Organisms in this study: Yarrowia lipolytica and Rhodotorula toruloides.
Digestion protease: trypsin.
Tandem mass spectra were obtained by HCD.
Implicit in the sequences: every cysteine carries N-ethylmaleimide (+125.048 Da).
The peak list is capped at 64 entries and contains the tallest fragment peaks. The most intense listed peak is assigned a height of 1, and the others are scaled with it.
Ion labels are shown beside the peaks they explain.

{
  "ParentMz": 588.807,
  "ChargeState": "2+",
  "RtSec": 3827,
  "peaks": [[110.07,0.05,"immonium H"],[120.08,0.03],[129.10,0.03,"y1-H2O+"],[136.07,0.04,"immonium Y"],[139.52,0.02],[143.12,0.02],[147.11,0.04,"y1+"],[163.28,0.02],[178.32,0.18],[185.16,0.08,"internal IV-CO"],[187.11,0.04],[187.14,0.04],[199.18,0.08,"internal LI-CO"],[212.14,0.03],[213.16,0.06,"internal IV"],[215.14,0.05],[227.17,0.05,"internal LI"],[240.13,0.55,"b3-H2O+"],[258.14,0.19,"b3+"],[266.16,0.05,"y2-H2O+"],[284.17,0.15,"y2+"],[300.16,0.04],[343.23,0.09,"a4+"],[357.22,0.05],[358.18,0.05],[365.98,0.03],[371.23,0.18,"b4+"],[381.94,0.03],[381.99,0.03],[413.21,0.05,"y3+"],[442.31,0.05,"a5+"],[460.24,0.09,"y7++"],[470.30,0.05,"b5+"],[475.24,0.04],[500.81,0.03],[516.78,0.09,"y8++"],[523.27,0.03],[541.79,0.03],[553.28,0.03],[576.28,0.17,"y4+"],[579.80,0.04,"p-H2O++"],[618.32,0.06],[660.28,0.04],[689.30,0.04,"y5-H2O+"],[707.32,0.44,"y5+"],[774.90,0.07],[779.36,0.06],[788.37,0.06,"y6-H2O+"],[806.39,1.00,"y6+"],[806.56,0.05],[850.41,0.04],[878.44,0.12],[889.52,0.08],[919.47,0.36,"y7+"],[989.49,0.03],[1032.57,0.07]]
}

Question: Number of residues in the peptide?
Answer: 10 residues.

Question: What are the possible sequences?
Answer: GSLIVMYEHK (confident)

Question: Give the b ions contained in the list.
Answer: b3, b4 and b5.

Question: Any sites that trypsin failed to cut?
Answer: There are none.

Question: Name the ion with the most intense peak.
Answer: m/z 806.39 is assigned as y6+, that is, the last 6 residues (VMYEHK), charge 1+.

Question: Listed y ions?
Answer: y1, y2, y3, y4, y5, y6, y7 and y8.